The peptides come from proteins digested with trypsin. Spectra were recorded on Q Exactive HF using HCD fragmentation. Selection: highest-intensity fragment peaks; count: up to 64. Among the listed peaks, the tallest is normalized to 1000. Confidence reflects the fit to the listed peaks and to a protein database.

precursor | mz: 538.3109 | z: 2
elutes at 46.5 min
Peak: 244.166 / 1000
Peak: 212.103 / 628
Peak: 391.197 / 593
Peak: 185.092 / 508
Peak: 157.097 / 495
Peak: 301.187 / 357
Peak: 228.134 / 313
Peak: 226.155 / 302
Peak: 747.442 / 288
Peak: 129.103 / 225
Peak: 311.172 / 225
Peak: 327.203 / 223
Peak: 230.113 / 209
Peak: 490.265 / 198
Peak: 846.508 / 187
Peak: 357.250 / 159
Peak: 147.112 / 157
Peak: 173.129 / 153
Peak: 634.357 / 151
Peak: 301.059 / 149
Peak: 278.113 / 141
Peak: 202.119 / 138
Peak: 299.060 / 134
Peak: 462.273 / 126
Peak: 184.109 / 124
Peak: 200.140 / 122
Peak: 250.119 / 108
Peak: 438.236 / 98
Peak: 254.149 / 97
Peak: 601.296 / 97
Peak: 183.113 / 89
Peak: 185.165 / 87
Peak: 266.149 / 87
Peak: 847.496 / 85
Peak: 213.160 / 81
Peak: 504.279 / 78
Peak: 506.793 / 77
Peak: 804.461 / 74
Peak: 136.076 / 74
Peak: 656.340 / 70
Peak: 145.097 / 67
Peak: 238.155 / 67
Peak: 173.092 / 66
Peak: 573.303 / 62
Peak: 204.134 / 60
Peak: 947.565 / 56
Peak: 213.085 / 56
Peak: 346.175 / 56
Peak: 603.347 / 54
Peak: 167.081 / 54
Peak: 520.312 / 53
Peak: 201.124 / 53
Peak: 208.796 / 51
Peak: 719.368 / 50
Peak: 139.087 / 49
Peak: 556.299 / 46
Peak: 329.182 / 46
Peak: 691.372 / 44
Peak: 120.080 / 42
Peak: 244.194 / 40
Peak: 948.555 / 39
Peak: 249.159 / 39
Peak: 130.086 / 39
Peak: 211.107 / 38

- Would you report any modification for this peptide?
  The answer is yes: carbamidomethylation on the N-terminus.

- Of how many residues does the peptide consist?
  9 residues long.

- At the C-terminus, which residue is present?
  Lysine, K.

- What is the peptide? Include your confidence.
  (+57.02)-ATVLNYLPK [fairly high, 85%]

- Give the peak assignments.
  y1 at 147.112 | y2 at 244.166 | y3 at 357.250 | y4 at 520.312 | y5 at 634.357 | y6 at 747.442 | y7 at 846.508 | y8 at 947.565 | b2 at 230.113 | b3 at 329.182 | b6 at 719.368 | y1-H2O at 129.103 | y1-NH3 at 130.086 | y2-H2O at 226.155 | b2-H2O at 212.103 | b3-H2O at 311.172 | a2 at 202.119 | a3 at 301.187 | a6 at 691.372 | internal-VLN at 327.203 | internal-LNY at 391.197 | internal-VLNY at 490.265 | internal-LNYL at 504.279 | immonium Y at 136.076

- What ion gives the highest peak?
  The peak at m/z 244.166 is assigned to y2, which represents the last 2 residues (PK), charge 1+.

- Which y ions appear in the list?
  y1, y2, y3, y4, y5, y6, y7 and y8.

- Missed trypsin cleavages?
  Missed cleavages: none.